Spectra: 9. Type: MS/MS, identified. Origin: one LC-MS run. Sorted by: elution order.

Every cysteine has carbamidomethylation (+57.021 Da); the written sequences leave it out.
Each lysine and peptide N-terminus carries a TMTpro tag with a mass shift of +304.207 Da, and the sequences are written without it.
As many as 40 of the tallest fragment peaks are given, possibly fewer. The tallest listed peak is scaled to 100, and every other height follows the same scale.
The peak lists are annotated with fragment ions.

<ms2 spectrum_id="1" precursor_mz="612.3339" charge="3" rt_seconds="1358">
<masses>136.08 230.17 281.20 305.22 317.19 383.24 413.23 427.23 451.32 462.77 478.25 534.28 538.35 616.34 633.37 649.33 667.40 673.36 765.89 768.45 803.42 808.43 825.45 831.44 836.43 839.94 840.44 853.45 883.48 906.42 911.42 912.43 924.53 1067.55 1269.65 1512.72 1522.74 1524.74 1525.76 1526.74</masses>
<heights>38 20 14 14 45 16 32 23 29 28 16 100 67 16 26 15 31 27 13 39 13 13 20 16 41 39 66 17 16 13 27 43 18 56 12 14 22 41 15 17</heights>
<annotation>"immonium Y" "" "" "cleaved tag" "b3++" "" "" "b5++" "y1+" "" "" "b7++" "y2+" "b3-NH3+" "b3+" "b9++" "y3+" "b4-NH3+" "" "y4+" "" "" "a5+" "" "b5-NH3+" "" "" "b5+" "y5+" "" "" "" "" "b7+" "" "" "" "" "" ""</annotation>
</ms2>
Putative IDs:
1. RGDGYVDTESK	0.99
Modified residues: only the fixed ones
Calculated mass: 1833.9718 Da
Error: +4.4 ppm
Stretches of unproven order: R1-D3, G4-Y5

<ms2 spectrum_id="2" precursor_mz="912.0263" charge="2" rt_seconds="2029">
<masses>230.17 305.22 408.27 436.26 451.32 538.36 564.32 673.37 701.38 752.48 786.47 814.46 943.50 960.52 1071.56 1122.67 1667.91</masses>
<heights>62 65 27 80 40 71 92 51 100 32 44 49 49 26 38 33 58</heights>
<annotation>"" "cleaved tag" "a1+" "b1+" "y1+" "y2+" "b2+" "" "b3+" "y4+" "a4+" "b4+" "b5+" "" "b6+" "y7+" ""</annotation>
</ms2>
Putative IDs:
1. MQHLEQTLSK	0.99
Modified residues: only the fixed ones
Calculated mass: 1822.0268 Da
Error: +6.2 ppm
Stretches of unproven order: T7-L8

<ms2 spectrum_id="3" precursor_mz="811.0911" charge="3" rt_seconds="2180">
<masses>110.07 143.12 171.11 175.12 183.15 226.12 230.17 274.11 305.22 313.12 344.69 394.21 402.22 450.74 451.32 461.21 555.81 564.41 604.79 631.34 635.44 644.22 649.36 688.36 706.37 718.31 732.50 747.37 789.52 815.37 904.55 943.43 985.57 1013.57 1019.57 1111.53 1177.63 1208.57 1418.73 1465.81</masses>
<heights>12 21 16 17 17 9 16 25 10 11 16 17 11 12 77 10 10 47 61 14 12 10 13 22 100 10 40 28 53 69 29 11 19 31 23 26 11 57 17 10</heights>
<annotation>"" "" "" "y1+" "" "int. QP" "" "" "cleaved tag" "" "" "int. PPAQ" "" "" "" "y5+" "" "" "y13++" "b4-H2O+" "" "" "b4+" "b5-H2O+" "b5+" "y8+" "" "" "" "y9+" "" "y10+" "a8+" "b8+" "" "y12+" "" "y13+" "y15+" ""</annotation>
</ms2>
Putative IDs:
1. GEGTGPPLPLPPAQPGAEGGGDR	0.90
Modified residues: only the fixed ones
Calculated mass: 2430.2464 Da
Error: +2.1 ppm
Stretches of unproven order: G1-T4, P6-L8, P9-L10, P12-A13, G16-E18, G19-D22

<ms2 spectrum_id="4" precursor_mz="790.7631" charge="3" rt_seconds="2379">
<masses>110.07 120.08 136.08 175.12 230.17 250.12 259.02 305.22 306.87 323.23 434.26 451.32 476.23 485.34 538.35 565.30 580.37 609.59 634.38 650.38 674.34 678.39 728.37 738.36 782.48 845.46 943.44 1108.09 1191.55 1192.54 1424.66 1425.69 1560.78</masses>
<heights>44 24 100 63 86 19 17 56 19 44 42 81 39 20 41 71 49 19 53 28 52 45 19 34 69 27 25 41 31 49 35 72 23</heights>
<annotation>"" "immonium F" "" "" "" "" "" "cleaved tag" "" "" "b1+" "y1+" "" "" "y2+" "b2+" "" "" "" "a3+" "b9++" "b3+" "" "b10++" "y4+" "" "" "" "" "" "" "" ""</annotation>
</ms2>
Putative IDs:
1. EMIPGRDEDQLPFSK	0.99
Modified residues: only the fixed ones
Calculated mass: 2369.2546 Da
Error: +5.4 ppm
Stretches of unproven order: P4-D9, P12-F13

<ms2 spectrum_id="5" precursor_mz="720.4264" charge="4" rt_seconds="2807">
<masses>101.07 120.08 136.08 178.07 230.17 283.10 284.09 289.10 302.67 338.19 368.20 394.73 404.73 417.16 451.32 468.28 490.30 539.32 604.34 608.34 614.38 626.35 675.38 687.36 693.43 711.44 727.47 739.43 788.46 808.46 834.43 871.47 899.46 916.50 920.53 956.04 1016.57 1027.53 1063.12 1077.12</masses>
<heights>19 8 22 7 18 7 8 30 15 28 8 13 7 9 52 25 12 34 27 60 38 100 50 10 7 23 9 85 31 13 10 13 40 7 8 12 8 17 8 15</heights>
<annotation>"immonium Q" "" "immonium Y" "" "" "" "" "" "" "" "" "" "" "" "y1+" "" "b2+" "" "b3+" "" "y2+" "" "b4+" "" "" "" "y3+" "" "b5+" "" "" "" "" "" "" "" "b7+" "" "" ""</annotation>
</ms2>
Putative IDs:
1. GQNALVELQTQRPVALELYK	0.90
Modified residues: only the fixed ones
Calculated mass: 2877.6573 Da
Error: +6.7 ppm
Stretches of unproven order: G1-Q2, V6-E7, L8-E17

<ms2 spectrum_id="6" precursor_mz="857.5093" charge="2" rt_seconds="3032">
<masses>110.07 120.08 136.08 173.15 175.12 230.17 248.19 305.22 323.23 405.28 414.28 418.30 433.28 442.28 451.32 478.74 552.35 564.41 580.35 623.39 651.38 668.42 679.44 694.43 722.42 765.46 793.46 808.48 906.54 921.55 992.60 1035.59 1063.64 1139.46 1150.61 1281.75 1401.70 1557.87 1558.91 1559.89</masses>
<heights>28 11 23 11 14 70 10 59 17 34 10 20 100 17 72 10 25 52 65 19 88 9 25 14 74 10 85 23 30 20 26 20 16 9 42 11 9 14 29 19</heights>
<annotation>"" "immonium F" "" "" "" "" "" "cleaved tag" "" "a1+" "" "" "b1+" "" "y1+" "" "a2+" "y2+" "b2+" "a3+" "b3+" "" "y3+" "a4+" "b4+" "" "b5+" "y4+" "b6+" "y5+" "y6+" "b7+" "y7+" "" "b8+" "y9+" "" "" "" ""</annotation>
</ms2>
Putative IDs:
1. QFAAALEDLK	0.99
Modified residues: only the fixed ones
Calculated mass: 1712.9958 Da
Error: +4.8 ppm
Stretches of unproven order: none

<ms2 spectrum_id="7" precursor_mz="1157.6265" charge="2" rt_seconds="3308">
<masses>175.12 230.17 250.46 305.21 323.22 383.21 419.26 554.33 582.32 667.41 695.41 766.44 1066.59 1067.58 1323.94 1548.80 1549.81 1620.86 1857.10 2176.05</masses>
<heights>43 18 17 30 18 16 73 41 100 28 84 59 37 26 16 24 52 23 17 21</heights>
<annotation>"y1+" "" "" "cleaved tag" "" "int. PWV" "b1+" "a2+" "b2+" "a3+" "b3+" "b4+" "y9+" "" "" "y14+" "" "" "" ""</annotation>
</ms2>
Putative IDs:
1. NYLAPAWGAPWVINNPAR	0.90
Modified residues: only the fixed ones
Calculated mass: 2313.2343 Da
Error: +1.8 ppm
Stretches of unproven order: P5-A9, P10-A17

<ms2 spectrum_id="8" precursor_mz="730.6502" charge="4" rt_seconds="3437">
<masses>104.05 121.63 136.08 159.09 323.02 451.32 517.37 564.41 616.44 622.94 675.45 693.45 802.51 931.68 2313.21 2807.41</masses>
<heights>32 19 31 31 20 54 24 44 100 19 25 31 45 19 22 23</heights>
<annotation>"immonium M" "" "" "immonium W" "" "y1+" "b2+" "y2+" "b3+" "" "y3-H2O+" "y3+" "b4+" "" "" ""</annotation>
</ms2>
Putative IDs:
1. VLVWVTDGGSSDPVGPPMQELK	0.90
Modified residues: only the fixed ones
Calculated mass: 2918.5709 Da
Error: +0.3 ppm
Stretches of unproven order: V1-L2, V5-Q19

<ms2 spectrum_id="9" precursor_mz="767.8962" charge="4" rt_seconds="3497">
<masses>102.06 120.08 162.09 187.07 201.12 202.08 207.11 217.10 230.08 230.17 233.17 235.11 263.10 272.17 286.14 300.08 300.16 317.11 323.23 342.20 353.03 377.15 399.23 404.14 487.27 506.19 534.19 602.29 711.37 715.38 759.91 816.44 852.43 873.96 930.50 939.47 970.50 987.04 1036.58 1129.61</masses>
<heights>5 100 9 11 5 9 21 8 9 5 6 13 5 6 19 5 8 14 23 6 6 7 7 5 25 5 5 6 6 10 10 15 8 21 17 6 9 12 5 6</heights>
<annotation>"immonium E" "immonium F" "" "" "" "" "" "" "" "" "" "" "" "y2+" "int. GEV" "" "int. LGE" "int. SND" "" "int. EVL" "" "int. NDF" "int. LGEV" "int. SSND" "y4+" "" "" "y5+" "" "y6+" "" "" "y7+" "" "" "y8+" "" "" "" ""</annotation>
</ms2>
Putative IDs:
1. FSSNDFLGEVLIDLSSTSHLDNTPR	0.90
Modified residues: only the fixed ones
Calculated mass: 3067.5423 Da
Error: +4.4 ppm
Stretches of unproven order: F1-T17, N22-T23, P24-R25

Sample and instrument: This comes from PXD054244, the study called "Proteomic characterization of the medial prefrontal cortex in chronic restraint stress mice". The sample material stems from Mus musculus. Sample details: material: medial prefrontal cortex. Enzyme: trypsin. Instrument of acquisition: Orbitrap Fusion Lumos.